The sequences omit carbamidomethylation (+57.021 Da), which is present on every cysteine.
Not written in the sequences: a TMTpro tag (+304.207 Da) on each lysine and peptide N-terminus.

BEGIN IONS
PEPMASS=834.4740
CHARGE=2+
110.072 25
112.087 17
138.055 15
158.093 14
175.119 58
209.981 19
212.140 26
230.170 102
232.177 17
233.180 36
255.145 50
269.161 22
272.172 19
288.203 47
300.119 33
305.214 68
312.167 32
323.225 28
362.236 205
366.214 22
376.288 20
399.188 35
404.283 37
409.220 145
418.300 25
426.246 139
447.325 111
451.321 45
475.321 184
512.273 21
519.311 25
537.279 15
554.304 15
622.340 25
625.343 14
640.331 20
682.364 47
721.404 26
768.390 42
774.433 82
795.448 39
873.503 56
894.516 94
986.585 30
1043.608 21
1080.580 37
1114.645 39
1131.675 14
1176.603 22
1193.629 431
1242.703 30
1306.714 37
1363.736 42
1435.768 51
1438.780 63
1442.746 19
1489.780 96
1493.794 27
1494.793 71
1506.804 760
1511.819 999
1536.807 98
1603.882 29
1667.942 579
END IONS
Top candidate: GLP[Oxidation]GEVLGAQPGPR
Match probability: 90%
Modifications: oxidation on P3 | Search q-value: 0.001 | Organism: Homo sapiens | Observed mass: 1666.933 Da | Order not fixed by the main ion series: G4-E5, P11-G12
Interpreted peaks:
112.09: immonium R-NH3
158.09: y1-NH3
175.12: y1
255.15: y2-NH3
272.17: y2
300.12: internal P[Oxidation]GE
305.21: tag ion
312.17: y3-NH3
362.24: b1
399.19: internal P[Oxidation]GEV
409.22: y4-NH3
426.25: y4
447.33: a2
475.32: b2
512.27: internal P[Oxidation]GEVL
537.28: y5-NH3
554.30: y5
625.34: y6
682.36: y7
774.43: b5
795.45: y8
873.50: b6
894.52: y9
986.59: b7
1043.61: b8
1080.58: y11
1114.65: b9
1176.60: y12-NH3
1193.63: y12
1242.70: b10
1306.71: y13
1667.94: precursor

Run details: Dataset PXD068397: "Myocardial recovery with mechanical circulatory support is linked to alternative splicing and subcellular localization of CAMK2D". The sample was prepared from Homo sapiens. Protease used: trypsin. Instrument used: Q Exactive HF-X. Fragment m/z values are singly charged equivalents where a charge could be assigned, and as recorded otherwise.